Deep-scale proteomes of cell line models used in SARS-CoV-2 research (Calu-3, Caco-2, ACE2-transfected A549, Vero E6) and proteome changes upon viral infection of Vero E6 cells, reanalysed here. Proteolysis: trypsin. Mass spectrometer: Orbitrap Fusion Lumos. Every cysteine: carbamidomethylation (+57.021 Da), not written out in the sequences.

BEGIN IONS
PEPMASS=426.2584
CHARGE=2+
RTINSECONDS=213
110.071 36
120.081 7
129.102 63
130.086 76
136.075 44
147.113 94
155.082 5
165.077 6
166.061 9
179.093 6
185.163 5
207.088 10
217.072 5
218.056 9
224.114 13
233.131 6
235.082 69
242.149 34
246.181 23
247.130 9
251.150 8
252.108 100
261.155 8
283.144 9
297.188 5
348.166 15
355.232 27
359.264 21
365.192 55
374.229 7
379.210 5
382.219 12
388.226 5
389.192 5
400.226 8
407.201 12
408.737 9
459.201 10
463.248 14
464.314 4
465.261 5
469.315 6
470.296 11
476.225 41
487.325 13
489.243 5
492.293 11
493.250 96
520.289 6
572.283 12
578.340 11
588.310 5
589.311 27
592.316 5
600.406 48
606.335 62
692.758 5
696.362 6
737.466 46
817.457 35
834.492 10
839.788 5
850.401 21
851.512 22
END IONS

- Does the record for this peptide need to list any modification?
  No reportable modification.

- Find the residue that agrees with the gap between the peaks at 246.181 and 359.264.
  The difference is 113.083, which corresponds to leucine or isoleucine (L/I), residue mass 113.084.

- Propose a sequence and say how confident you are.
  NHIQLVK (near certain)

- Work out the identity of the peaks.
  H immonium (110.071), y1-H2O (129.102), y1-NH3 (130.086), y1 (147.113), a2 (224.114), b2-NH3 (235.082), int(IQ) (242.149), y2 (246.181), b4++ (247.130), int(HI) (251.150), b2 (252.108), b3-NH3 (348.166), int(IQL) (355.232), y3 (359.264), b3 (365.192), int(HIQ) (379.210), y4-H2O (469.315), y4-NH3 (470.296), b4-NH3 (476.225), y4 (487.325), int(HIQL) (492.293), b4 (493.250), a5 (578.340), b5-NH3 (589.311), y5 (600.406), b5 (606.335), y6 (737.466), p (851.512)

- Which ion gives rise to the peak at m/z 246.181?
  For m/z 246.181, the assignment is y2: the last 2 residues (VK), charge 1+.

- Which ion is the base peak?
  It is b2 at m/z 252.108: the first 2 residues (NH), charge 1+.